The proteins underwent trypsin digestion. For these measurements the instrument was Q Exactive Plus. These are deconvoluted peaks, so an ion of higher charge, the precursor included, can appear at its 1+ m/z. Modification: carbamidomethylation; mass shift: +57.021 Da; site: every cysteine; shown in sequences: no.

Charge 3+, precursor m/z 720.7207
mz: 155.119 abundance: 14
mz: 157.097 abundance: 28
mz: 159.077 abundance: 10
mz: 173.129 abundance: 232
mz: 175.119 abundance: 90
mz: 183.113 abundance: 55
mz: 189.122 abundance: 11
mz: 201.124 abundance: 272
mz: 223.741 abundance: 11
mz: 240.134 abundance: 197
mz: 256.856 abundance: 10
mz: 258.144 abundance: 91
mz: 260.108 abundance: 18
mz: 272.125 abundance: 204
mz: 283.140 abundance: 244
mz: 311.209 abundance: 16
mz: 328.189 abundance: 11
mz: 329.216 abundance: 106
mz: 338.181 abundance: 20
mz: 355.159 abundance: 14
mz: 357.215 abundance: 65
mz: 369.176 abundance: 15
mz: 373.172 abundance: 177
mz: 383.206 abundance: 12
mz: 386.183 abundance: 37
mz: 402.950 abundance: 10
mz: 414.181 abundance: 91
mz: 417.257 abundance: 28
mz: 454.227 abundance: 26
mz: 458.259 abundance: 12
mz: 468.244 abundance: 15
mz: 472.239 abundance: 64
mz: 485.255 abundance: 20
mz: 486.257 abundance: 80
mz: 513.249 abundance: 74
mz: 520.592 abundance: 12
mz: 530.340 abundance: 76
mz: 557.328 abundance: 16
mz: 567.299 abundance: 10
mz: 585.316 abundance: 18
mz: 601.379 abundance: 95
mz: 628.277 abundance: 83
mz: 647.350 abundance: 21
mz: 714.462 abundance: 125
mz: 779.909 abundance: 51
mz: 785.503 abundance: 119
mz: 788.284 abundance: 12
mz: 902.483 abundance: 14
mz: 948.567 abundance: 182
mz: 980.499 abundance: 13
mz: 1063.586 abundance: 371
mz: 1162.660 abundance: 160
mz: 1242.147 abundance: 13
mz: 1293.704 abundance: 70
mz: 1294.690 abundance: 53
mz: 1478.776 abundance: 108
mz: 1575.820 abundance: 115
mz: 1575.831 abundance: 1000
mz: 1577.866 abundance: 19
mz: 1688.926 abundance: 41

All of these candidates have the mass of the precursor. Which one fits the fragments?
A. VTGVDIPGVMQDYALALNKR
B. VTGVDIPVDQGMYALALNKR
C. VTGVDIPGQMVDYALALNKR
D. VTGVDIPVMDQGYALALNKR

Answer: C

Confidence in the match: very high
Matched peaks: 157.097 int GV, 159.077 int TG, 173.129 a2, 175.119 y1, 183.113 b2-18, 201.124 b2, 240.134 b3-18, 258.144 b3, 260.108 int QM, 272.125 int GVD, 283.140 int PGQ, 328.189 int VDI, 329.216 a4, 357.215 b4, 373.172 int TGVD, 414.181 int PGQM, 417.257 y3, 454.227 b5-18, 472.239 b5, 513.249 int PGQMV, 530.340 y4, 557.328 a6, 585.316 b6, 601.379 y5, 628.277 int PGQMVD, 647.350 y11^2+, 714.462 y6, 779.909 y14-17^2+, 785.503 y7, 902.483 y16^2+, 948.567 y8, 980.499 b10-18, 1063.586 y9, 1162.660 y10, 1293.704 y11, 1478.776 y13, 1575.831 y14, 1688.926 y15